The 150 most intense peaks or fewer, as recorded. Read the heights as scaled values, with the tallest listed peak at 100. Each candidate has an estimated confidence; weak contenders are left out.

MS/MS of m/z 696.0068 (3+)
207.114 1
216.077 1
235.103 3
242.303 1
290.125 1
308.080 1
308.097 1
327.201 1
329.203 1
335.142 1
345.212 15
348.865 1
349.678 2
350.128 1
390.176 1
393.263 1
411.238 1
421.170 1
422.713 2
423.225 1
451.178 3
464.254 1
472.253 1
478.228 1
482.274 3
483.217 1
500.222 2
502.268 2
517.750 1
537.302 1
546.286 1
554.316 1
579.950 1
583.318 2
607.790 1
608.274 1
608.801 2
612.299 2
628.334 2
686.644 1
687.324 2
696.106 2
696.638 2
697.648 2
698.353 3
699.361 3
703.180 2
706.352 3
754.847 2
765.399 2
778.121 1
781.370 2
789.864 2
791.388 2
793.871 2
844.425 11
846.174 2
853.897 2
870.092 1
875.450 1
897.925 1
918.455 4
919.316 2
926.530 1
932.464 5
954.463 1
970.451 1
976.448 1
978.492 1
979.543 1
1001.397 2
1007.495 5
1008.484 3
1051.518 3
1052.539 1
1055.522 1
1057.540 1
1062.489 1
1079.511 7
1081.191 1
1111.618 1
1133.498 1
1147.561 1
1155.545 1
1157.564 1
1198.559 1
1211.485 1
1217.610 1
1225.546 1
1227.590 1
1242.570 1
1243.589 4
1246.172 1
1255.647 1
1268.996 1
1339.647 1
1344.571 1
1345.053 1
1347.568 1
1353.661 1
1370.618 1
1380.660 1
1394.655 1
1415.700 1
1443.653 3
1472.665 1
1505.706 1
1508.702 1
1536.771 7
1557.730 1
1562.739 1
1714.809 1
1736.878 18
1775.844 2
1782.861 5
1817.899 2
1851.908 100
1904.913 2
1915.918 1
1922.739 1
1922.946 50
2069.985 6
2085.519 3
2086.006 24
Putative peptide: YADTVRPEFYFNTHPTK
Probability: 99%
Competing matches: none found
PTMs: none | Theoretical neutral mass: 2084.9956 Da | Intensity explained: 68% | Protein match: Collagen alpha-3(VI) chain (COL6A3, P12111) | Protein's organism: Homo sapiens | Neutral mass: 2084.999 Da | Residues the ladder does not order: P7-E8, F11-N12, P15-T16
Matched peaks: [(207.114, "a2"), (235.103, "b2"), (327.201, "y3-18"), (345.212, "y3"), (350.128, "b3"), (422.713, "y7^2"), (451.178, "b4"), (464.254, "y4-18"), (472.253, "internal-DTVR"), (482.274, "y4"), (500.222, "internal-FNTH"), (583.318, "y5"), (706.352, "b6"), (793.871, "b13-18^2"), (844.425, "y7"), (932.464, "b8"), (970.451, "b16^2"), (1007.495, "y8"), (1051.518, "a9"), (1062.489, "b9-17"), (1079.511, "b9"), (1225.546, "b10-17"), (1242.570, "b10"), (1380.660, "y11"), (1536.771, "y12"), (1736.878, "y14"), (1851.908, "y15"), (1904.913, "y16-18"), (1922.946, "y16"), (2086.006, "p")]

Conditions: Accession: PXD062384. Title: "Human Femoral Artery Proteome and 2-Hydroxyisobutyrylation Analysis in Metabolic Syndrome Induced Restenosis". The sample derives from Homo sapiens. Digestion protease: trypsin. These spectra were measured on timsTOF Pro. Multiply charged fragments may be listed at their singly charged m/z, since the data were charge-deconvoluted.